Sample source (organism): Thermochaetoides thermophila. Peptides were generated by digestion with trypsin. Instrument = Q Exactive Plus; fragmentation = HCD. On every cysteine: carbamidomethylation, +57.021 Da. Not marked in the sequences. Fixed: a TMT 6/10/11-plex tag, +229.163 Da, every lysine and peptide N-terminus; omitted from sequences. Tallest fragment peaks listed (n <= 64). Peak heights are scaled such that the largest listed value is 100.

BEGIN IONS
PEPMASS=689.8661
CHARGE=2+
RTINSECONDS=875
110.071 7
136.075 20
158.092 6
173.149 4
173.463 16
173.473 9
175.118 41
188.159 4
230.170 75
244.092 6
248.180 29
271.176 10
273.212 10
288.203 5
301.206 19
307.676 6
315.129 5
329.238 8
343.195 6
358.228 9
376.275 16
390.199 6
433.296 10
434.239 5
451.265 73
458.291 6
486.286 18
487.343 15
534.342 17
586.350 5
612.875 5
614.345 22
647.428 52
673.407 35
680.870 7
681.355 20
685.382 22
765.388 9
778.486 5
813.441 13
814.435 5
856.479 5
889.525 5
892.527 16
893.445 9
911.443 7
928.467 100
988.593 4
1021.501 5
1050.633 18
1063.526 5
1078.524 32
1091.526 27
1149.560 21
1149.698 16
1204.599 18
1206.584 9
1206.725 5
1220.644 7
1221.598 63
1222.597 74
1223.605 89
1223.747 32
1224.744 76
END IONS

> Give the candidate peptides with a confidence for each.
- AGQQAQDYLR (99%)

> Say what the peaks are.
{"136.08": "immonium Y", "158.09": "y1-NH3", "175.12": "y1", "230.17": "whole tag", "271.18": "y2-NH3", "273.21": "a1", "288.20": "y2", "301.21": "b1", "315.13": "int. AQD", "358.23": "b2", "434.24": "y3-NH3", "451.27": "y3", "458.29": "a3", "486.29": "b3", "586.35": "a4", "614.35": "b4", "681.36": "precursor-NH3++", "685.38": "b5", "765.39": "y6", "813.44": "b6", "893.45": "y7", "911.44": "b7-NH3", "928.47": "b7", "1021.50": "y8", "1078.52": "y9", "1091.53": "b8"}

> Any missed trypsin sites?
It has none.